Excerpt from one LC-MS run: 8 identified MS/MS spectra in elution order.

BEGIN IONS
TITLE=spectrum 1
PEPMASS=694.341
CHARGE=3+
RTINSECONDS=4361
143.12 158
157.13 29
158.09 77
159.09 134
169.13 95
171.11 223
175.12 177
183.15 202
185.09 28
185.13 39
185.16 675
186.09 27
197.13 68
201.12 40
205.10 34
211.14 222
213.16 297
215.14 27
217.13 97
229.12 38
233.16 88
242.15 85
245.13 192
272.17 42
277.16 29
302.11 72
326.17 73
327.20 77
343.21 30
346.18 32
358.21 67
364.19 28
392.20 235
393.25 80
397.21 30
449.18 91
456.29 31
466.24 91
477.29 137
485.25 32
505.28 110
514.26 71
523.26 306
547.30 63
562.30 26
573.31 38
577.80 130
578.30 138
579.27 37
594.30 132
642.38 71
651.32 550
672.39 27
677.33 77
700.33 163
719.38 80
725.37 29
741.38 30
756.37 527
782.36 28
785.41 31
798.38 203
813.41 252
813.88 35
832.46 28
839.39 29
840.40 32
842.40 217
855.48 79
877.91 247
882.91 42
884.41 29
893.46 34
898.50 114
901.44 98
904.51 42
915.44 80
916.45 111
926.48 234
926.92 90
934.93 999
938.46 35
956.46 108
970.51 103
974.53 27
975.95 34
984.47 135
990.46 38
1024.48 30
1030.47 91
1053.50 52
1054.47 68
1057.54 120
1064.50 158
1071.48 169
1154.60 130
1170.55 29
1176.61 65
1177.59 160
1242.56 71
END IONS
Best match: AVAPVEGTWVDGTFGAGGYAR
Estimated probability: 0.99
Other possibilities: none close
Share of listed intensity explained: 25% | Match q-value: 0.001 | From protein: Ribosomal RNA small subunit methyltransferase H (rsmH, A1AZK1) | Stretches of unproven order: A1-V2, P4-T8, G12-T13, G18-A20
What each peak is: 651.32 is y7; 523.26 is y5; 392.20 is y3-NH3; 171.11 is b2; 798.38 is y8; 175.12 is y1; 1071.48 is y11; 143.12 is a2; 159.09 is imm. W; 594.30 is y6; 956.46 is y10; 466.24 is y4; 242.15 is b3; 158.09 is y1-NH3; 326.17 is internal PVE; 893.46 is b9-H2O; 397.21 is internal APVE; 725.37 is b8; 1170.55 is y12; 186.09 is internal GAG

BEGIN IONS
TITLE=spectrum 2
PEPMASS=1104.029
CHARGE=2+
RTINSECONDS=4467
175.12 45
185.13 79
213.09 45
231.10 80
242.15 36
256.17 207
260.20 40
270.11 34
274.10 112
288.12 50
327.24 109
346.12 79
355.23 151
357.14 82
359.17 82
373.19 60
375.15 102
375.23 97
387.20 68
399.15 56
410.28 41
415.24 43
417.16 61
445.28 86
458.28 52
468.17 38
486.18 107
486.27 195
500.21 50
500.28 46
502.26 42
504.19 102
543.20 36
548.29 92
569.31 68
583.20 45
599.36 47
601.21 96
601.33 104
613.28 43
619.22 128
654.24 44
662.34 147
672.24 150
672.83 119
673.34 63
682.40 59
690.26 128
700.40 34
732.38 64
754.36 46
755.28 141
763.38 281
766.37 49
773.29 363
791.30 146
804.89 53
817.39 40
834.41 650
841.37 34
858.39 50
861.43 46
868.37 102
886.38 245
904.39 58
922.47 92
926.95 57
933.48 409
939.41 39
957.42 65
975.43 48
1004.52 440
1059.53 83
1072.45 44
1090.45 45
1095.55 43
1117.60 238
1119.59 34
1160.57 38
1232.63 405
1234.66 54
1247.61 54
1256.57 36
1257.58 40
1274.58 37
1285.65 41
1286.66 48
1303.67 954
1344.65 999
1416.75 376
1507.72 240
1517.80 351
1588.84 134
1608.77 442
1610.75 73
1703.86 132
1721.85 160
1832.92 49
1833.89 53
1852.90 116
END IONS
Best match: SGETEDATIADLAVATNCGQIK
Estimated probability: 0.90
Other possibilities: none close
From protein: Enolase (eno, A1B9D2)
What each peak is: 1303.67 is y13; 834.41 is y8; 1004.52 is y10; 933.48 is y9; 1232.63 is y12; 1416.75 is y14; 773.29 is b8-H2O; 1517.80 is y15; 763.38 is y7; 886.38 is b9-H2O; 1117.60 is y11; 355.23 is internal LAVA; 672.24 is b7-H2O; 662.34 is y6; 791.30 is b8; 1588.84 is y16; 1703.86 is y17; 619.22 is b6; 690.26 is b7; 274.10 is b3; 486.18 is b5-H2O; 504.19 is b5; 375.15 is b4; 601.21 is b6-H2O; 548.29 is y5; 445.28 is y4; 357.14 is b4-H2O; 231.10 is internal ET; 346.12 is internal TED; 185.13 is internal IA; 957.42 is b10-H2O; 417.16 is internal GETE; 904.39 is b9; 288.12 is internal GET; 1832.92 is y18; 975.43 is b10; 1286.66 is y13-H2O+i; 213.09 is internal ET-H2O; 1090.45 is b11; 1072.45 is b11-H2O; 1285.65 is y13-H2O; 817.39 is y8-NH3; 260.20 is y2; 1274.58 is b13; 1256.57 is b13-H2O; 242.15 is internal QI; 270.11 is internal GET-H2O

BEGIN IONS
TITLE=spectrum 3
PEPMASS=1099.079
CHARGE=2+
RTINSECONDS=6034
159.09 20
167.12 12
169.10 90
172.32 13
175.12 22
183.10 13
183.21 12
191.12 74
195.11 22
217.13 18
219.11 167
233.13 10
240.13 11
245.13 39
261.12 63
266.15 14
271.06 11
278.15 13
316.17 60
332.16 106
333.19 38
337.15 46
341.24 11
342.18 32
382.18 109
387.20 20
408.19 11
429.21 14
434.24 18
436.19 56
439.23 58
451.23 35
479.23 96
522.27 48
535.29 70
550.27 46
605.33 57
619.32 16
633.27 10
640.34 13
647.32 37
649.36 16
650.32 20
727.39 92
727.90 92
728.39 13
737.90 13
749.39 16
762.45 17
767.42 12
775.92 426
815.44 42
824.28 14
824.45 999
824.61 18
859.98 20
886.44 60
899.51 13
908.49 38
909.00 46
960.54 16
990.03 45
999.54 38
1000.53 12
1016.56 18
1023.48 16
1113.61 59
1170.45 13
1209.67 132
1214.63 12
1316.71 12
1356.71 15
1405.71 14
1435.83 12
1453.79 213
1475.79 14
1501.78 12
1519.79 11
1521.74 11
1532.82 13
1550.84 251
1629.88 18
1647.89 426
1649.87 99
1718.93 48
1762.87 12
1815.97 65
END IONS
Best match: AFYPAPPPFPLLHVDTTWK
Estimated probability: 0.99
Other possibilities: none close
Share of listed intensity explained: 86% | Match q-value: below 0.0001 | From protein: Sulfate adenylyltransferase subunit 2 (cysD, A1BAB5) | Stretches of unproven order: A1-F2, P8-F9, P10-L11, W18-K19
What each peak is: 824.45 is y14^2; 775.92 is y13^2; 1647.89 is y14; 1550.84 is y13; 1453.79 is y12; 219.11 is b2; 1209.67 is y10; 382.18 is b3; 332.16 is internal YPA; 479.23 is b4; 727.90 is y12^2+i; 727.39 is y12^2; 169.10 is internal PA; 191.12 is a2; 535.29 is y4; 1815.97 is y16; 261.12 is internal YP; 316.17 is y2-NH3; 886.44 is y7; 439.23 is internal PPPF; 605.33 is y10^2; 1718.93 is y15; 522.27 is a5; 550.27 is b5; 909.00 is y16^2+i; 990.03 is y17^2; 815.44 is y14-H2O^2; 245.13 is internal PF; 999.54 is y8; 333.19 is y2; 908.49 is y16^2; 647.32 is b6; 451.23 is a4; 342.18 is internal PPF; 195.11 is internal PP; 859.98 is y15^2; 159.09 is imm. W; 650.32 is y5; 434.24 is y3; 217.13 is internal PF-CO; 1629.88 is y14-H2O; 749.39 is y6; 619.32 is a6; 429.21 is internal YPAP; 266.15 is internal PAP; 1532.82 is y13-H2O; 167.12 is internal PP-CO; 767.42 is y13-NH3^2; 233.13 is internal YP-CO

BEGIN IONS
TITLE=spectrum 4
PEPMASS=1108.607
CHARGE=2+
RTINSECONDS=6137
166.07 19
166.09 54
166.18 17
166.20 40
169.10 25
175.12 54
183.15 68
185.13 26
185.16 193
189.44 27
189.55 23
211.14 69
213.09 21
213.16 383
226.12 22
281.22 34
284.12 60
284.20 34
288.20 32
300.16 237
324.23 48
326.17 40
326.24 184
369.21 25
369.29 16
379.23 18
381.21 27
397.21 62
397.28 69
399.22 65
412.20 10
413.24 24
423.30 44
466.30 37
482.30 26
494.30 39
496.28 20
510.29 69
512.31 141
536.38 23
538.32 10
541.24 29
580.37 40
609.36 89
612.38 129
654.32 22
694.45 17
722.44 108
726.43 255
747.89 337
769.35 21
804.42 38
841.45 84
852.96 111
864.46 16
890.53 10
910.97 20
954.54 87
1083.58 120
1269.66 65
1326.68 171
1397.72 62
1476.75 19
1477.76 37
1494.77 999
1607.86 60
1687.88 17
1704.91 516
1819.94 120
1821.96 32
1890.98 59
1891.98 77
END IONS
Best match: LVIADPLPAGWEIDNPNLLR
Estimated probability: 0.99
Other possibilities: none close
Share of listed intensity explained: 88% | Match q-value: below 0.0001 | From protein: Alpha-2-macroglobulin domain protein (Pden_2364, A1B4L0) | Stretches of unproven order: L1-V2, P16-L18
What each peak is: 1494.77 is y13; 1704.91 is y15; 213.16 is b2; 747.89 is y13^2; 726.43 is y6; 300.16 is internal IAD; 185.16 is a2; 326.24 is b3; 1326.68 is y11; 512.31 is b5; 612.38 is y5; 1819.94 is y16; 1083.58 is y9; 852.96 is y15^2; 722.44 is b7; 609.36 is b6; 954.54 is y8; 841.45 is y7; 1891.98 is y17+i; 397.28 is b4; 211.14 is internal PL; 183.15 is internal PL-CO; 399.22 is internal VIAD; 1269.66 is y10; 1397.72 is y12; 397.21 is internal IADP; 284.12 is internal ADP; 1607.86 is y14; 1890.98 is y17; 175.12 is y1; 326.17 is internal DPL; 494.30 is b5-H2O; 284.20 is internal VIA; 288.20 is y2; 541.24 is internal PAGWE; 185.13 is internal IA; 169.10 is internal PA; 654.32 is internal PAGWEI; 226.12 is internal PAG; 213.09 is internal DP; 1476.75 is y13-H2O; 379.23 is internal PLPA; 694.45 is a7; 1687.88 is y15-NH3; 369.29 is a4; 412.20 is internal PAGW; 890.53 is b9

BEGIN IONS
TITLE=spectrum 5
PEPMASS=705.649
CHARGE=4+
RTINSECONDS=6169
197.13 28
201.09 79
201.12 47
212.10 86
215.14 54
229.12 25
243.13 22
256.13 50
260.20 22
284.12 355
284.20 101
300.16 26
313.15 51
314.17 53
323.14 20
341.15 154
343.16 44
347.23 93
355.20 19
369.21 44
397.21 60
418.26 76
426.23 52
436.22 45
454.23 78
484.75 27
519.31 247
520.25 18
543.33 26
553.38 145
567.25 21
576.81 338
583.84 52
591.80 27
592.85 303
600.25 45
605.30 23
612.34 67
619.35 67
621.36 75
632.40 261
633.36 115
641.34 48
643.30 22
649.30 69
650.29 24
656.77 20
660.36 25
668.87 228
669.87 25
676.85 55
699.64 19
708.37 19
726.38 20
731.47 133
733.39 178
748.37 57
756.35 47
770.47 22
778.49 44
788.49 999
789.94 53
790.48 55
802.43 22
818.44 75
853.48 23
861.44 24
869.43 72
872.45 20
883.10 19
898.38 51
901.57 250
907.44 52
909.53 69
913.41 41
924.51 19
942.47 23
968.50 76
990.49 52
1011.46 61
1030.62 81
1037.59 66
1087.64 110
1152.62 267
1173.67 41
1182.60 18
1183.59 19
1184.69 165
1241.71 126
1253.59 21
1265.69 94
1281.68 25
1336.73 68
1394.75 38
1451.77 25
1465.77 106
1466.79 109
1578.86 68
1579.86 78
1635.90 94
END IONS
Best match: LAVLRPQMQDIAELGPGEIGVLTASIK
Estimated probability: 0.99
Other possibilities: none close
Share of listed intensity explained: 78% | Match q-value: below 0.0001 | From protein: Elongation factor 4 (lepA, A1BAD7) | Stretches of unproven order: L1-V3, L4-R5, P6-Q7, I26-K27
What each peak is: 788.49 is y8; 284.12 is internal PGE; 576.81 is b10^2; 592.85 is y12^2; 1152.62 is b10; 632.40 is y6; 901.57 is y9; 519.31 is y5; 668.87 is b12^2; 733.39 is b13^2; 1184.69 is y12; 341.15 is internal GPGE; 553.38 is b5; 731.47 is y7; 1241.71 is y13; 633.36 is b11^2; 1087.64 is y11; 1466.79 is y15-NH3; 1465.77 is b13; 284.20 is b3; 1265.69 is b11; 1635.90 is b15; 347.23 is y3; 212.10 is internal GPG; 1030.62 is y10; 201.09 is internal AE; 454.23 is internal PGEIG; 1579.86 is b14+i; 418.26 is y4; 818.44 is b15^2; 621.36 is y13^2; 909.53 is b8; 1336.73 is b12; 1578.86 is b14; 1037.59 is b9; 397.21 is internal ELGP; 215.14 is internal LT; 789.94 is b14^2; 314.17 is internal IAE; 583.84 is y12-H2O^2; 201.12 is y4-NH3^2; 600.25 is internal PQMQD; 778.49 is b7; 197.13 is internal LT-H2O; 300.16 is internal DIA; 660.36 is b12-NH3^2; 229.12 is internal DI; 770.47 is y8-H2O; 243.13 is internal EL; 260.20 is y2

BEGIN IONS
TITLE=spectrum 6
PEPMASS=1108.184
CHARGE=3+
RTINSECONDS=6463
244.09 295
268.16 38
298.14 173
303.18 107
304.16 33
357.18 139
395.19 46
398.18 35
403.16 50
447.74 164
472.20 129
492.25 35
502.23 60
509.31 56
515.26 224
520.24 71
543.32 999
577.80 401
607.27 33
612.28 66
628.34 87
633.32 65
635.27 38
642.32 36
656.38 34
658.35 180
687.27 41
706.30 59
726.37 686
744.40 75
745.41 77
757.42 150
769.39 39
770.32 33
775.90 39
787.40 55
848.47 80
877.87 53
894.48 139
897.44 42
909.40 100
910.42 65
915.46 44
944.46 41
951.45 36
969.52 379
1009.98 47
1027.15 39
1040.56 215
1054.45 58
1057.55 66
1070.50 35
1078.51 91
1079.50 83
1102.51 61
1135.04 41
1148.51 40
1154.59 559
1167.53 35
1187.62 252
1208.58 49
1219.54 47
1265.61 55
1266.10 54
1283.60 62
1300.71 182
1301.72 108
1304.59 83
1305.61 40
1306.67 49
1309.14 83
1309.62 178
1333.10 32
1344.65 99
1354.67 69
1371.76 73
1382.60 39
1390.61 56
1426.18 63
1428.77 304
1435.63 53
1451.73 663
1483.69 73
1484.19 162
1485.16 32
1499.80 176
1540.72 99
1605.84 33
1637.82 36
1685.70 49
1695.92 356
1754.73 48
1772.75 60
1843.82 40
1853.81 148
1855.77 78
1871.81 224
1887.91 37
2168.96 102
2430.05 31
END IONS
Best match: NELDYASNFLHMCFSVPAEPYHVDPALSR
Estimated probability: 0.90
Other possibilities: none close
From protein: Citrate synthase (Pden_3716, A1B8D9)
What each peak is: 543.32 is y5; 726.37 is y13^2; 1451.73 is y13; 1154.59 is y10; 577.80 is y10^2; 244.09 is b2; 1871.81 is b16; 658.35 is y6; 298.14 is internal PAE; 447.74 is y8^2; 1484.19 is y26^2+i; 757.42 is y7; 1853.81 is b16-H2O; 894.48 is y8; 357.18 is b3; 472.20 is b4; 2168.96 is b19; 1344.65 is y24^2; 1078.51 is y19^2; 1304.59 is b11; 1483.69 is y26^2; 1354.67 is y12; 1057.55 is y9; 612.28 is internal PYHVD; 633.32 is y11-H2O^2; 1426.18 is y25^2; 1102.51 is precursor-NH3^3; 1772.75 is b15; 706.30 is b6; 1054.45 is b9; 1390.61 is b24^2; 1265.61 is y22^2; 877.87 is b15-H2O^2; 1435.63 is b12; 1208.58 is y21^2; 1685.70 is b14; 1754.73 is b15-H2O; 1009.98 is y18^2; 395.19 is internal PAEP; 1135.04 is y20^2; 944.46 is y17^2; 1843.82 is a16; 1027.15 is y27^3; 775.90 is y14^2; 268.16 is internal VPA; 635.27 is b5; 1887.91 is y17; 642.32 is y11^2; 1637.82 is y15; 398.18 is internal PYH; 1167.53 is b10; 607.27 is a5; 1333.10 is b23^2
Apparently also in the isolation window: FGVSEPVAGALFAPMLLPDGAR (2+), giving 303.18 is y3; 304.16 is b3; 515.26 is y5; 520.24 is b5; 628.34 is y6; 787.40 is b8; 915.46 is b10; 969.52 is y9; 1040.56 is y10; 1187.62 is y11; 1300.71 is y12; 1428.77 is y14; 1499.80 is y15; 1695.92 is y17

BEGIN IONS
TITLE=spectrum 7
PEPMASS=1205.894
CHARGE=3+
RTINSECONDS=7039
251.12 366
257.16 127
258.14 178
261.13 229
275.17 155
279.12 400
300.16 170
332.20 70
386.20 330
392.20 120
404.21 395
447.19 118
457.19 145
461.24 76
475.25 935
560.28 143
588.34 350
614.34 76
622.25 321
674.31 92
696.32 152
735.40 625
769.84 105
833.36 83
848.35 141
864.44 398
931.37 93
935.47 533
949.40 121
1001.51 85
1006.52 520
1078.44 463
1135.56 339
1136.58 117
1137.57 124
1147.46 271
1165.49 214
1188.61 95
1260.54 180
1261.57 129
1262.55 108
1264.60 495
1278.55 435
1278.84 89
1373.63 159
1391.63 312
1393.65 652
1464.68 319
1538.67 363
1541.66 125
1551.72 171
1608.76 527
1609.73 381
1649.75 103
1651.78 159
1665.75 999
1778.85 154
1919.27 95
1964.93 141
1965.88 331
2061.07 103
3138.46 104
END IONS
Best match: MFLDDPETESIIM(ox)IGEIGGSAEEEAAEFLAEQK
Estimated probability: 0.99
Other possibilities: none close
Share of listed intensity explained: 77% | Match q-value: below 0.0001 | From protein: Succinate--CoA ligase [ADP-forming] subunit alpha (sucD, A1AZH6) | Stretches of unproven order: M1-F2, P6-E7, S10-I11, G15-E16, Q32-K33
What each peak is: 1665.75 is y16; 475.25 is y4; 1393.65 is y12; 735.40 is y6; 935.47 is y8; 1006.52 is y9; 1264.60 is y11; 1078.44 is b9; 1278.55 is b11; 279.12 is b2; 864.44 is y7; 404.21 is y3; 251.12 is a2; 1538.67 is b13; 588.34 is y5; 1135.56 is y10; 386.20 is y3-H2O; 622.25 is b5; 1464.68 is y13; 1391.63 is b12; 1147.46 is b10-H2O; 261.13 is internal IM(ox); 1260.54 is b11-H2O; 258.14 is y2-NH3; 1551.72 is y14; 300.16 is internal IGE; 1373.63 is b12-H2O; 1651.78 is b14; 275.17 is y2; 1778.85 is y17; 1964.93 is y19; 848.35 is b7; 257.16 is y2-H2O; 949.40 is b8; 392.20 is b3; 447.19 is internal M(ox)IGE; 461.24 is internal SIIM(ox); 332.20 is internal FLA

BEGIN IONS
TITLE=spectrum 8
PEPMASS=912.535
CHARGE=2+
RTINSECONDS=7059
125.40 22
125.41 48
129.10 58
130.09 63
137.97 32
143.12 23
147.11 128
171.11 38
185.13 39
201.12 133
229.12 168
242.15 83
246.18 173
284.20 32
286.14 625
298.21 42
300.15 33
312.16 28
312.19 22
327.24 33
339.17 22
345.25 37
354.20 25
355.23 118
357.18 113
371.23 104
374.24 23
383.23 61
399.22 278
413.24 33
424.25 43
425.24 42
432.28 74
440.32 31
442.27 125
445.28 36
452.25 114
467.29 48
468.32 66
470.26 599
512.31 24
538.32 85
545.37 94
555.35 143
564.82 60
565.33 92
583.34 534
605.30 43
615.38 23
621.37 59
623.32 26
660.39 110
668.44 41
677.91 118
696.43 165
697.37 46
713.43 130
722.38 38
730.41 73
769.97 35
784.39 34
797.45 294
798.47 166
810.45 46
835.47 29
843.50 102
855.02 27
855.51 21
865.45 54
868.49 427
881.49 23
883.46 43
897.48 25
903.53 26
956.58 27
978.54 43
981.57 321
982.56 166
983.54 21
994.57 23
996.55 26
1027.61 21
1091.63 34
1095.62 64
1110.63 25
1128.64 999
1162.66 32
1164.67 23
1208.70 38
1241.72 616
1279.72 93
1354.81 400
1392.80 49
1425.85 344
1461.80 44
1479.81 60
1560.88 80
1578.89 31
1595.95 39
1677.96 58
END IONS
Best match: DLGLALIFIAHDLSVVK
Estimated probability: 0.99
Other possibilities: none close
Share of listed intensity explained: 82% | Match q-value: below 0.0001 | From protein: Oligopeptide/dipeptide ABC transporter, ATPase subunit (Pden_1324, A1B1N5) | Stretches of unproven order: none
What each peak is: 1128.64 is y10; 286.14 is b3; 1241.72 is y11; 470.26 is b5; 583.34 is b6; 868.49 is y8; 1354.81 is y12; 1425.85 is y13; 981.57 is y9; 797.45 is y7; 399.22 is b4; 246.18 is y2; 229.12 is b2; 798.47 is y15^2; 696.43 is b7; 555.35 is a6; 201.12 is a2; 713.43 is y13^2; 147.11 is y1; 442.27 is a5; 355.23 is internal LGLA; 677.91 is y12^2; 452.25 is b5-H2O; 660.39 is y6; 371.23 is a4; 843.50 is b8; 545.37 is y5; 565.33 is b6-H2O; 242.15 is internal GLA; 1560.88 is b15-H2O; 432.28 is y4; 130.09 is y1-NH3; 1479.81 is b14; 564.82 is y10^2; 621.37 is y11^2; 129.10 is y1-H2O; 1677.96 is b16; 1392.80 is b13; 1461.80 is b14-H2O; 298.21 is internal LAL; 1595.95 is y15; 185.13 is internal LA; 171.11 is internal LG; 345.25 is y3; 445.28 is internal ALIF; 769.97 is y14^2; 327.24 is y3-H2O; 284.20 is internal LGL; 1578.89 is b15; 956.58 is b9; 855.02 is y16^2; 903.53 is precursor-H2O^2; 1110.63 is y10-H2O; 374.24 is internal LIF; 1164.67 is b11; 143.12 is internal LG-CO; 1027.61 is b10

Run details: This sample is of Paracoccus denitrificans SD1 origin. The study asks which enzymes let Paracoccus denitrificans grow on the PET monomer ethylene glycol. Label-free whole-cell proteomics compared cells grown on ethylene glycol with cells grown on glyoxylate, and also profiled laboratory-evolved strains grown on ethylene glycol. Recorded for this sample: material: cells. Proteolytic enzyme: trypsin. Mass spectrometer: Orbitrap Exploris 480. Fragmentation method: HCD.